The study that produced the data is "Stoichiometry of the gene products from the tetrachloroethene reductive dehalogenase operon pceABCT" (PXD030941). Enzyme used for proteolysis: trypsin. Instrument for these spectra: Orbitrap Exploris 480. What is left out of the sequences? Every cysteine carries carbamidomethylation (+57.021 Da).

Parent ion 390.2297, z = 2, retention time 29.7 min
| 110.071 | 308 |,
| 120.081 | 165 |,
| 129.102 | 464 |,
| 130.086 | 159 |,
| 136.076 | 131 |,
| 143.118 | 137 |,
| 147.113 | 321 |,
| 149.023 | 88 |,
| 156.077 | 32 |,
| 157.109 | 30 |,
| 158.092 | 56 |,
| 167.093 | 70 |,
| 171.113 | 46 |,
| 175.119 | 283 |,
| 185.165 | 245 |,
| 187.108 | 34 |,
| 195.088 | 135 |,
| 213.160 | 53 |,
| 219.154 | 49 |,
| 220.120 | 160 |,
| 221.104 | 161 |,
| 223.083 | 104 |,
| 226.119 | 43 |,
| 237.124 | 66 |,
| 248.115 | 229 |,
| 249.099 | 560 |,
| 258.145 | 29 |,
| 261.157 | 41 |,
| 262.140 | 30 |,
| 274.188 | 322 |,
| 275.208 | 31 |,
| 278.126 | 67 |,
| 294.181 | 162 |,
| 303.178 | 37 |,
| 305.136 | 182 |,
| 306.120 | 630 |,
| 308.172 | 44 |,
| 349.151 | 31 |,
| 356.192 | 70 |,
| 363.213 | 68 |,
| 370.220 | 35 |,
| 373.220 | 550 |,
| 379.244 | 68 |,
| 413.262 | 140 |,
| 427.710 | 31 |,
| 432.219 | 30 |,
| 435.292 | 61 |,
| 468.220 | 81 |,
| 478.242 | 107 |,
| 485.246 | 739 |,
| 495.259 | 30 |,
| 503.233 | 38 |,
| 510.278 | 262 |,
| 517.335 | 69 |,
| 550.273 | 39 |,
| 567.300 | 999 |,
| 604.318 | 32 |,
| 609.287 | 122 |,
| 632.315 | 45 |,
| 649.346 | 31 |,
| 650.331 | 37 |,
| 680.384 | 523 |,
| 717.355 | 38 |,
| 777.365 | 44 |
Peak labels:
175.119	y1
373.220	y3
510.278	y4
567.300	y5
680.384	y6
213.160	b2
303.178	b6++
157.109	y1-H2O
158.092	y1-NH3
356.192	y3-NH3
550.273	y5-NH3
185.165	a2
308.172	int(LGH)
110.071	imm(H)
Putative peptide: VLGHPTR
Confidence: 98%
Theoretical neutral mass: 778.4450 Da; Neutral mass: 778.445 Da; Residues whose order the peaks leave open: P5-T6